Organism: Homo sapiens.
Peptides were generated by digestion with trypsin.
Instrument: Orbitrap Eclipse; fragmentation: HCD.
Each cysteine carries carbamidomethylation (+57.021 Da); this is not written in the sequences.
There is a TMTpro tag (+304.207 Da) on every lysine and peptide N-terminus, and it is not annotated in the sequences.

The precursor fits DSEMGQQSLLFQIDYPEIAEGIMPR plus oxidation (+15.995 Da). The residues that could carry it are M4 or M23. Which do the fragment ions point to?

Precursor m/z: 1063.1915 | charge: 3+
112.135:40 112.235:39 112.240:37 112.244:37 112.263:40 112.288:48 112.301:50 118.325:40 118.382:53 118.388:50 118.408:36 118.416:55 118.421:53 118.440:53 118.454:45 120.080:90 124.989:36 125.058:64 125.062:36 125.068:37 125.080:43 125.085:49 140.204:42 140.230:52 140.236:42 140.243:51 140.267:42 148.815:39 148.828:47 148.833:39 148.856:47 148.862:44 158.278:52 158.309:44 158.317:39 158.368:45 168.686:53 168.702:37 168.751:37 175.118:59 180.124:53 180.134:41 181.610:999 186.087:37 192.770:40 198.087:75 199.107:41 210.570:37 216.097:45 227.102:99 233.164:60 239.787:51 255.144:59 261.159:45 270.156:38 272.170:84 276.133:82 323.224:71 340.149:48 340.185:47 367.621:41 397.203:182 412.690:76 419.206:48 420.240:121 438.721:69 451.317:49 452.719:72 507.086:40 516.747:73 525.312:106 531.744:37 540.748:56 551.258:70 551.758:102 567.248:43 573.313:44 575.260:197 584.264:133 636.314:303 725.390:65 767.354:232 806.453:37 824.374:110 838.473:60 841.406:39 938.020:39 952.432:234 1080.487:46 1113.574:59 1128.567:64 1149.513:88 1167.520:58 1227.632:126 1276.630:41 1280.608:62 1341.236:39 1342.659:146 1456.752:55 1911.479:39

The modification is assigned to M23: DSEMGQQSLLFQIDYPEIAEGIM[Oxidation]PR. Judged by b4 at 767.354, b5 at 824.374 and b6 at 952.432, the fit is to M23 and not to M4.

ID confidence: 99%
Peaks accounted for:
175.118: y1
272.170: y2
419.206: y3
1128.567: y10
1276.630: y22++
420.240: b1
636.314: b3
767.354: b4
824.374: b5
952.432: b6
1080.487: b7
1167.520: b8
1280.608: b9
255.144: y2-NH3
525.312: y5-CH4SO
725.390: y7-CH4SO
838.473: y8-CH4SO
1227.632: y11-CH4SO
1342.659: y12-CH4SO
1149.513: b8-H2O
340.185: int PEI
120.080: imm F